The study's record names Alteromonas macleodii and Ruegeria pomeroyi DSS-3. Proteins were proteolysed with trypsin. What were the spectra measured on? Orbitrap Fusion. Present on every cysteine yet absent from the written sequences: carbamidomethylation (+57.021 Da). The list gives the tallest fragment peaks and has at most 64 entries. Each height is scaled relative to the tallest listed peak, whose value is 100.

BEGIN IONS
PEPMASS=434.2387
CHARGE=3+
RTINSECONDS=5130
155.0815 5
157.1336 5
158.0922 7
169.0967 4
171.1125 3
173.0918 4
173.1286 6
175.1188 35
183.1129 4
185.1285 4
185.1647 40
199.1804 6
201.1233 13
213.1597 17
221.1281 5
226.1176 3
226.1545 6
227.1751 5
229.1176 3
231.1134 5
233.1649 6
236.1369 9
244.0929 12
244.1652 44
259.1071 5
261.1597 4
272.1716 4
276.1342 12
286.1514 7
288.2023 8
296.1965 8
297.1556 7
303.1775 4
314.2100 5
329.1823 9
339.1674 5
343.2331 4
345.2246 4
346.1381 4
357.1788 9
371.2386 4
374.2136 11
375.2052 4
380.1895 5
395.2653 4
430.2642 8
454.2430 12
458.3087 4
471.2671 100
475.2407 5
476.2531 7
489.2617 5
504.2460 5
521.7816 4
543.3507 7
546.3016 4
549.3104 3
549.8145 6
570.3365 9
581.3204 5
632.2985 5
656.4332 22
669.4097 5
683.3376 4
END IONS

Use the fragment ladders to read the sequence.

The neutral mass is 1299.694 Da for the 3+ precursor at m/z 434.2387.

The y series is read from the C-terminus and starts from water plus a proton (19.018):
y1 175.1188: +156.1010 = R
y2 303.1775: +128.0587 = Q
y3 374.2136: +71.0361 = A
y4 471.2671: +97.0535 = P
y5 570.3365: +99.0694 = V
y6 669.4097: +99.0732 = V
From the final y ion to the whole peptide (MH+): 631.29 = a stretch of undetermined residues

Start at 1.007 (a proton) and follow the b series from the N-terminus:
b? 244.0929: +243.0856 = a mass that would fit D + Q, or E + N, or G + W
b? 357.1788: +113.0859 = L/I
b? 504.2460: +147.0672 = F
b? 632.2985: +128.0525 = Q

Together the steps give {243.0856}LFQVVPAQR, with each open stretch written as its mass. L = Leu or Ile.

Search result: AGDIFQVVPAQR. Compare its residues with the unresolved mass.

AGD weighs 243.086, for the gap of 243.0856.
Total: 1299.694 Da calculated, 1299.694 Da from the precursor.

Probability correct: 99%
Identified fragments: y4 (471.2671), y1 (175.1188), b3 (244.0929), y4-17 (454.2430), y3 (374.2136), y5 (570.3365), a4 (329.1823), b4 (357.1788), y4^2 (236.1369), int VVP (296.1965), a5 (476.2531), y2-17 (286.1514), y1-17 (158.0922), int PAQ (297.1556), y6 (669.4097), b6 (632.2985), b5 (504.2460), b4-18 (339.1674), y2 (303.1775), int FQV (375.2052)
Likely also present: LVLLSVPK (2+), giving b2 (213.1597), y2 (244.1652), y3 (343.2331), y4 (430.2642), y5 (543.3507), y6 (656.4332)